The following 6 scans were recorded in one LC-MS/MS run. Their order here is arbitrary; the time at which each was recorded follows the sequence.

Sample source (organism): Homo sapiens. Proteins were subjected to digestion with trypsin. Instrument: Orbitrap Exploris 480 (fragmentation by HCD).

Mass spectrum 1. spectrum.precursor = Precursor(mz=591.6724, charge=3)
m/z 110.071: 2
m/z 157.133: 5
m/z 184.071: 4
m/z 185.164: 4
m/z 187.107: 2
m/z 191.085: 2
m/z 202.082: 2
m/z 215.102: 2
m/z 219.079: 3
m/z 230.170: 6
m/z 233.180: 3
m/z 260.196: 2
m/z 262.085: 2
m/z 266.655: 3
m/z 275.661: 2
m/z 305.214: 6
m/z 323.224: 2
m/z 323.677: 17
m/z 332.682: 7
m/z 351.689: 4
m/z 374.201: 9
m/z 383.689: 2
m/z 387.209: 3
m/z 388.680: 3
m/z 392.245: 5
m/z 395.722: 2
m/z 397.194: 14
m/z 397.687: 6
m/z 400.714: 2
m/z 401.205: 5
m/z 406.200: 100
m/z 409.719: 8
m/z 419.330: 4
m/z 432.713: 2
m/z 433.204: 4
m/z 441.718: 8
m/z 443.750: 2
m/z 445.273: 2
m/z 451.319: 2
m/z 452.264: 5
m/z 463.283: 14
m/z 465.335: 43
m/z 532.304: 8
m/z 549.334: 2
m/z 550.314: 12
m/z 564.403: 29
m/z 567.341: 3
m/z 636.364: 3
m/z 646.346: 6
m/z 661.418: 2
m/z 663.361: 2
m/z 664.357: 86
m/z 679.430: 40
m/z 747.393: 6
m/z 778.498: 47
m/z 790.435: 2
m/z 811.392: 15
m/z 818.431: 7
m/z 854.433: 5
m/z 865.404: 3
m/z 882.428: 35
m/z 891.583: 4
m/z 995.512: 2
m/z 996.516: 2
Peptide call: [+304.2071]-SSSNMAIVEVK[+304.2071]
Certainty: 0.99
Peak annotations:
* 305.214 = intact tag
* 392.245 = b1
* 451.319 = y1
* 661.418 = y3-H2O
* 679.430 = y3
* 778.498 = y4
* 811.392 = b5
* 854.433 = a6
* 865.404 = b6-NH3
* 882.428 = b6
* 891.583 = y5
* 995.512 = b7
* 996.516 = b7 isotope
tR = 66.1 min

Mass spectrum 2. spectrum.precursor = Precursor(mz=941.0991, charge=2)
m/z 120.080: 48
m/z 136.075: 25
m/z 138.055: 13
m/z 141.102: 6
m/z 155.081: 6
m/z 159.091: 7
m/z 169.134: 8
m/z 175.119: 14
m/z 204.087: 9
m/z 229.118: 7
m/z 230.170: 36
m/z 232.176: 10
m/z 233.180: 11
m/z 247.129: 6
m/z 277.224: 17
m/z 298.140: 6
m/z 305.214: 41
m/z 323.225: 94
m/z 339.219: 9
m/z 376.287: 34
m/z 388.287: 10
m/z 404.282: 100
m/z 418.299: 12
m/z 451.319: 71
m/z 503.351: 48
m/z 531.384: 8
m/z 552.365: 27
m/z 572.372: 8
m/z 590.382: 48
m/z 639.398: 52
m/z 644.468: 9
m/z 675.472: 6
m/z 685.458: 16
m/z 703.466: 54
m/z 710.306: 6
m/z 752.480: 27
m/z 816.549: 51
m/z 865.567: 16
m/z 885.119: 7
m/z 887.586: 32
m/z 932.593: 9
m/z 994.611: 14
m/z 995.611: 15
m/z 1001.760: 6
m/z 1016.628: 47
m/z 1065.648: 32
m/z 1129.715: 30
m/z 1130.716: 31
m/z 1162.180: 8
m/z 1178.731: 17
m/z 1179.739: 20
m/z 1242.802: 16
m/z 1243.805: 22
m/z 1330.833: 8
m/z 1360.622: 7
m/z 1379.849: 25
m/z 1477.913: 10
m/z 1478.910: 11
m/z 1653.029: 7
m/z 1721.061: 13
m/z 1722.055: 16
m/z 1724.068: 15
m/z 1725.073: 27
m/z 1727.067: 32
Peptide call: [+304.2071]-VVSIIAELLSTK[+304.2071]
Certainty: 0.99
Peak annotations:
* 305.214 = intact tag
* 376.287 = a1
* 404.282 = b1
* 451.319 = y1
* 503.351 = b2
* 552.365 = y2
* 572.372 = b3-H2O
* 590.382 = b3
* 639.398 = y3
* 675.472 = a4
* 685.458 = b4-H2O
* 703.466 = b4
* 752.480 = y4
* 816.549 = b5
* 865.567 = y5
* 887.586 = b6
* 932.593 = precursor-NH3++
* 994.611 = y6
* 995.611 = y6 isotope
* 1016.628 = b7
* 1065.648 = y7
* 1129.715 = b8
* 1130.716 = b8 isotope
* 1178.731 = y8
* 1179.739 = y8 isotope
* 1242.802 = b9
* 1243.805 = b9 isotope
* 1477.913 = y11
* 1478.910 = y11 isotope
tR = 106.6 min

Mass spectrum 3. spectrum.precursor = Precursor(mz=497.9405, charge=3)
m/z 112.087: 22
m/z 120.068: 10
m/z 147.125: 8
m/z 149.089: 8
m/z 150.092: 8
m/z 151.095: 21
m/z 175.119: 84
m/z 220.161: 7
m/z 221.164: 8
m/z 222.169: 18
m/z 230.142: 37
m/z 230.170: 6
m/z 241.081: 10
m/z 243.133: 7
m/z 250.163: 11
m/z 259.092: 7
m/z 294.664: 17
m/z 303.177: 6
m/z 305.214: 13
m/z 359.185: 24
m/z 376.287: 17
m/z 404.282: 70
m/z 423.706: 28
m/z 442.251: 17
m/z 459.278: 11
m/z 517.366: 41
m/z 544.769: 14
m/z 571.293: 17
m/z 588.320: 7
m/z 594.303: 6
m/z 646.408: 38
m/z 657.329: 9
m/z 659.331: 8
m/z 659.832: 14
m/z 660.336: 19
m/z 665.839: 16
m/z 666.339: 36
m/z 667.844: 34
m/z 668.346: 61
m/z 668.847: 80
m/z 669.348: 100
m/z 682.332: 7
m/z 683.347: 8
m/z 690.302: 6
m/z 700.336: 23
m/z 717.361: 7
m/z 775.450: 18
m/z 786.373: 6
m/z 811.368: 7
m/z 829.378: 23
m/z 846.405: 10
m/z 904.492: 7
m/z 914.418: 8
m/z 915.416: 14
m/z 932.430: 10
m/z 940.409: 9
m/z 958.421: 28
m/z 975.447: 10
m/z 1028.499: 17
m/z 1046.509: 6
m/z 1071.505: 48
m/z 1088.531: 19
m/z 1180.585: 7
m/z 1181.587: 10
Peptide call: [+304.2071]-VLEEEEQRR
Certainty: 0.99
Peak annotations:
* 112.087 = imm. R-NH3
* 175.119 = y1
* 230.142 = y3++
* 241.081 = internal EE-H2O
* 243.133 = internal LE
* 259.092 = internal EE
* 294.664 = y4++
* 305.214 = intact tag
* 359.185 = y5++
* 376.287 = a1
* 404.282 = b1
* 423.706 = y6++
* 442.251 = y3-NH3
* 459.278 = y3
* 517.366 = b2
* 544.769 = y8++
* 571.293 = y4-NH3
* 588.320 = y4
* 646.408 = b3
* 700.336 = y5-NH3
* 717.361 = y5
* 775.450 = b4
* 829.378 = y6-NH3
* 846.405 = y6
* 904.492 = b5
* 958.421 = y7-NH3
* 975.447 = y7
* 1071.505 = y8-NH3
* 1088.531 = y8
tR = 35.0 min

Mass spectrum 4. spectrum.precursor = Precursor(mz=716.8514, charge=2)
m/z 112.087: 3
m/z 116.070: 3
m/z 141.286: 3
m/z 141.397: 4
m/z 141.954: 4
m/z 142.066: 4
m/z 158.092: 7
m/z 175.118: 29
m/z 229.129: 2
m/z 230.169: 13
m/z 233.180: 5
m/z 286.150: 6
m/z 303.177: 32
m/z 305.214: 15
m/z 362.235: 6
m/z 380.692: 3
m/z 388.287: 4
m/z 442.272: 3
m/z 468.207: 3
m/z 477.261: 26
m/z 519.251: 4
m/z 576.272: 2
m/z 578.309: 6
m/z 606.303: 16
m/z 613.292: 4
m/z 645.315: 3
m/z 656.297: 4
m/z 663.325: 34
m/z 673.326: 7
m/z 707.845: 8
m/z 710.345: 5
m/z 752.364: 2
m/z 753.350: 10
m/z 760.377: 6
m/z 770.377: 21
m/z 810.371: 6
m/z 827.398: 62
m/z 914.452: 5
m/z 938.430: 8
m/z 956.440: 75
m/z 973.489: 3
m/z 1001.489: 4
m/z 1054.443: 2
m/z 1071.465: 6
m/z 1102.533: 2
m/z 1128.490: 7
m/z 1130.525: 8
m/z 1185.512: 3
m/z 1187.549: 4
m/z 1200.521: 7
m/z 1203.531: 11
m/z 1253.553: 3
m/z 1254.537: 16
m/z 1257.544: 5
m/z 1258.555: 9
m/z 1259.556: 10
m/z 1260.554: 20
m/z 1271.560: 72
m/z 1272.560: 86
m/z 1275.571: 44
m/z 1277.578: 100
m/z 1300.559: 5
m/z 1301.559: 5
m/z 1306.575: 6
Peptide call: [+304.2071]-GDEGPPGSEGAR
Certainty: 0.99
Peak annotations:
* 112.087 = imm. R-NH3
* 158.092 = y1-NH3
* 175.118 = y1
* 229.129 = y2-NH3
* 286.150 = y3-NH3
* 303.177 = y3
* 305.214 = intact tag
* 362.235 = b1
* 468.207 = internal PPGSE
* 477.261 = b2
* 519.251 = y5
* 576.272 = y6
* 578.309 = a3
* 606.303 = b3
* 645.315 = b4-H2O
* 656.297 = y7-NH3
* 663.325 = b4
* 673.326 = y7
* 707.845 = precursor-H2O++
* 752.364 = y8-H2O
* 753.350 = y8-NH3
* 760.377 = b5
* 770.377 = y8
* 810.371 = y9-NH3
* 827.398 = y9
* 914.452 = b7
* 938.430 = y10-H2O
* 956.440 = y10
* 973.489 = a8
* 1001.489 = b8
* 1054.443 = y11-NH3
* 1071.465 = y11
* 1102.533 = a9
* 1130.525 = b9
* 1187.549 = b10
tR = 25.3 min

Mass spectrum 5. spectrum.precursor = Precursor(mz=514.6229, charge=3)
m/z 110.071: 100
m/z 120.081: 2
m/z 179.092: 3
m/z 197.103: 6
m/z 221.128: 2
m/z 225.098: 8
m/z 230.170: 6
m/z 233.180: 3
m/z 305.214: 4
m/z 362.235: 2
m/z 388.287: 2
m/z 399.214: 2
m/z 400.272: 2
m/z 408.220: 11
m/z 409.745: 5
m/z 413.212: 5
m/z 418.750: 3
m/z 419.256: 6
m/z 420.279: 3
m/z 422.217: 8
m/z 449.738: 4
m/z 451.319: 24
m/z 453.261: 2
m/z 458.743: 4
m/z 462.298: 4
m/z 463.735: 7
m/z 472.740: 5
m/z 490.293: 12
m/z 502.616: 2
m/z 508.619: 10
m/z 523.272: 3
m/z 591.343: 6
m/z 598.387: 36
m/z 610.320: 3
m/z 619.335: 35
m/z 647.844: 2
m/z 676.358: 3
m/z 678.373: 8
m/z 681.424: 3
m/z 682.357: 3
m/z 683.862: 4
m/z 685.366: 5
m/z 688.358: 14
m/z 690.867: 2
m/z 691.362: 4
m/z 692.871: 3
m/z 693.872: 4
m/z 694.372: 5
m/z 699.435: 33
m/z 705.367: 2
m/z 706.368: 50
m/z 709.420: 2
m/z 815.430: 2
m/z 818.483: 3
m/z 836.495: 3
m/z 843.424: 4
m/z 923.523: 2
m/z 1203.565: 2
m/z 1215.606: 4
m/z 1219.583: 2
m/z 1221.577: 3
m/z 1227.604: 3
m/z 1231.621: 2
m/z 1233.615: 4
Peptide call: [+304.2071]-GGAESHTFK[+304.2071]
Certainty: 0.99
Peak annotations:
* 110.071 = imm. H
* 120.081 = imm. F
* 197.103 = internal SH-CO
* 225.098 = internal SH
* 305.214 = intact tag
* 362.235 = b1
* 409.745 = y4-H2O++
* 413.212 = b6-H2O++
* 418.750 = y4++
* 419.256 = b2
* 422.217 = b6++
* 451.319 = y1
* 453.261 = y5-H2O++
* 462.298 = a3
* 463.735 = b7-H2O++
* 472.740 = b7++
* 490.293 = b3
* 508.619 = precursor-H2O+++
* 591.343 = a4
* 598.387 = y2
* 619.335 = b4
* 678.373 = a5
* 681.424 = y3-H2O
* 688.358 = b5-H2O
* 699.435 = y3
* 706.368 = b5
* 815.430 = a6
* 818.483 = y4-H2O
* 836.495 = y4
* 843.424 = b6
* 923.523 = y5
tR = 35.1 min

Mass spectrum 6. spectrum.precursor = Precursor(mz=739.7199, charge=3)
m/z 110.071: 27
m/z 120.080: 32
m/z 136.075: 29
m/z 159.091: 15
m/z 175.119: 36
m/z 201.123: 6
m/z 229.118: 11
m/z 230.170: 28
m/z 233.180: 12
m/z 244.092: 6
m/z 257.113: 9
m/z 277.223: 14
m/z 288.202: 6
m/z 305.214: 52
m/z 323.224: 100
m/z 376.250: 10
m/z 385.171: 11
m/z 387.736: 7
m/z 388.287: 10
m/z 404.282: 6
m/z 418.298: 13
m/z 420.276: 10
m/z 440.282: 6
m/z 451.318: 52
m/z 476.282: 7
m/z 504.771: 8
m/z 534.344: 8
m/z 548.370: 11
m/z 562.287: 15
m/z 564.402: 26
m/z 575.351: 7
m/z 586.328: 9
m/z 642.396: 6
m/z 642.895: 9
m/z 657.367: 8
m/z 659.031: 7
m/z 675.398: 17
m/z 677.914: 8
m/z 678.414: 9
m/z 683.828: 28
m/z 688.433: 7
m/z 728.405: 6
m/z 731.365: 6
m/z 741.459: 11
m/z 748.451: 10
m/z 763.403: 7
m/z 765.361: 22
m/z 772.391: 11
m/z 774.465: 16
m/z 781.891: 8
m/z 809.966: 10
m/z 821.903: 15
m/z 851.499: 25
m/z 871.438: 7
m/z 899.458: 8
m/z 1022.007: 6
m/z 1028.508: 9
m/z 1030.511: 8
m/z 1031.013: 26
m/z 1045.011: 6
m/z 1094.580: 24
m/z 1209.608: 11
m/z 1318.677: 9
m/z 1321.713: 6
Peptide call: [+304.2071]-DRFGIDDQDYLVSLTR
Certainty: 0.99
Peak annotations:
* 120.080 = imm. F
* 136.075 = imm. Y
* 175.119 = y1
* 305.214 = intact tag
* 476.282 = y4
* 504.771 = b6++
* 562.287 = b7++
* 575.351 = y5
* 683.828 = b9++
* 688.433 = y6
* 763.403 = b4-NH3
* 765.361 = b10++
* 821.903 = b11++
* 851.499 = y7
* 871.438 = b12++
* 899.458 = y15++
* 1094.580 = y9
* 1209.608 = y10
tR = 87.5 min